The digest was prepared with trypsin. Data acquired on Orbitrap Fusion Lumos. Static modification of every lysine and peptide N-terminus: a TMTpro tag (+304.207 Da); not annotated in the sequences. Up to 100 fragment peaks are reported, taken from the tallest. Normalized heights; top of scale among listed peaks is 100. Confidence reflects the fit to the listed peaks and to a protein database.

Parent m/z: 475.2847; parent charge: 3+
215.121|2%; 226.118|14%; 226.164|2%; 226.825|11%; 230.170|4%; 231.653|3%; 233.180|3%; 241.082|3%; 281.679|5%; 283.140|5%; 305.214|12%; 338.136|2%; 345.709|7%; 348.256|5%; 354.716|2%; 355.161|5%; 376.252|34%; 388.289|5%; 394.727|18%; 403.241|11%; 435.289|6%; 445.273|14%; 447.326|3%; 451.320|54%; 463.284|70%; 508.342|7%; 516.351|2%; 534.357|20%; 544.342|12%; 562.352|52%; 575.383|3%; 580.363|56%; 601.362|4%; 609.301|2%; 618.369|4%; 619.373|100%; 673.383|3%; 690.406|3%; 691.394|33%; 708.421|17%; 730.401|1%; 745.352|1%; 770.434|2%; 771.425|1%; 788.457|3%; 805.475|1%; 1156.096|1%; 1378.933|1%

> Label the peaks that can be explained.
{"451.320": "y1 +K", "226.164": "y1++", "580.363": "y2 +E", "708.421": "y3 +Q", "354.716": "y3++", "805.475": "y4 +P", "403.241": "y4++", "376.252": "b1 +A", "463.284": "b2 +S", "562.352": "b3 +V", "619.373": "b4 +G", "281.679": "y2-H2O++", "690.406": "y3-H2O", "691.394": "y3-NH3", "345.709": "y3-H2O++", "394.727": "y4-NH3++", "445.273": "b2-H2O", "544.342": "b3-H2O", "601.362": "b4-H2O", "348.256": "a1", "435.289": "a2", "534.357": "a3", "226.118": "internal PQ", "283.140": "internal GPQ", "355.161": "internal PQE", "305.214": "tag ion"}

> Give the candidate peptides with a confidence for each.
ASVGPQEK (0.99)

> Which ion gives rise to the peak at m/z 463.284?
The peak at m/z 463.284 is b2: the first 2 residues (AS), charge 1+.

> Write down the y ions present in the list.
y1, y2, y3 and y4.